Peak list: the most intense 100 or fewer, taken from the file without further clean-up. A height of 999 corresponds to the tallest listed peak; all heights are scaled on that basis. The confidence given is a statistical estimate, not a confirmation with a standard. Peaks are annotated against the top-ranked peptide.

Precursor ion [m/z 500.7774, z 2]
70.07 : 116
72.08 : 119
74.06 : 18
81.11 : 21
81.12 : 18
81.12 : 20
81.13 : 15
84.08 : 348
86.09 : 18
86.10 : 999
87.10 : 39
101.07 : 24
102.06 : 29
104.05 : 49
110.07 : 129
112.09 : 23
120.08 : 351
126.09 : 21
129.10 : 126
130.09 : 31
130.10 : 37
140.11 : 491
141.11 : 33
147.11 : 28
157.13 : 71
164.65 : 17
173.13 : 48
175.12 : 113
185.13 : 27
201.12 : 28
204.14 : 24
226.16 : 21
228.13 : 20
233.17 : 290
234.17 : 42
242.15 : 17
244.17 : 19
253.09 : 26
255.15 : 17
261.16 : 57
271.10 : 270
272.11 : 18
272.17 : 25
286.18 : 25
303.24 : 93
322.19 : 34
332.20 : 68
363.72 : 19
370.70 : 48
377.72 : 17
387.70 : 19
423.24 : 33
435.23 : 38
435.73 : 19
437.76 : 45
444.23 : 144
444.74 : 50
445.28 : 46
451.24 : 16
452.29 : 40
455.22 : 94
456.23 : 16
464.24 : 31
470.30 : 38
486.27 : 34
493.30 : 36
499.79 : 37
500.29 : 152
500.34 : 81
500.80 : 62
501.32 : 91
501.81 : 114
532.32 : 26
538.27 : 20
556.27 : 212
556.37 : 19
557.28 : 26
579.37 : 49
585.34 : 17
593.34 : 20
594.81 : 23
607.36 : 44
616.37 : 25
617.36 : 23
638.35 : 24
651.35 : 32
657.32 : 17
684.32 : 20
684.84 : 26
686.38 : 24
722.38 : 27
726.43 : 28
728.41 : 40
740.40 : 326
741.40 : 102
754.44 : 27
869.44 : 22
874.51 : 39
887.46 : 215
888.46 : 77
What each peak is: 271.10: y2, 455.22: y3, 556.27: y4, 740.40: y5, 370.70: y5(2+), 887.46: y6, 444.23: y6(2+), 261.16: b2, 445.28: b3, 253.09: y2-H2O, 538.27: y4-H2O, 722.38: y5-H2O, 869.44: y6-H2O, 435.23: y6-H2O(2+), 233.17: a2, 286.18: internal-K(prop)T, 322.19: internal-K(prop)H, 332.20: internal-FK(prop), 423.24: internal-TK(prop)H, 452.29: internal-K(prop)TK(prop)-H2O, 470.30: internal-K(prop)TK(prop), 607.36: internal-K(prop)TK(prop)H, 74.06: imm T, 86.10: imm L/I, 110.07: imm H, 120.08: imm F, 87.10: imm L/I 13C, 234.17: a2 13C, 272.11: y2 13C, 435.73: y6-H2O(2+) 13C, 444.74: y6(2+) 13C, 557.28: y4 13C, 741.40: y5 13C, 888.46: y6 13C
Best candidate: IFK(prop)TK(prop)HD - 0.90
Elemental formula: C47H73N11O13; Theoretical neutral mass: 999.5389 Da; Cleavages seen: 5 of 6; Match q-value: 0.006; Precursor neutral mass: 999.540 Da; Residues the ladder does not order: H6-D7

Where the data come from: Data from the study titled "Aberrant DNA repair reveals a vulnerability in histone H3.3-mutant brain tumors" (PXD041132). The specimen is from Homo sapiens. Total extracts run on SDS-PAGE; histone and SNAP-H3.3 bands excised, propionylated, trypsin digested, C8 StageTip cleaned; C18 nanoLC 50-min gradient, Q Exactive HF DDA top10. Sample details: strain: U2OS; material: cells (histone gel bands from total extract). The proteins had been digested by trypsin. Mass spectrometer: Q Exactive HF. Fragmentation method: HCD.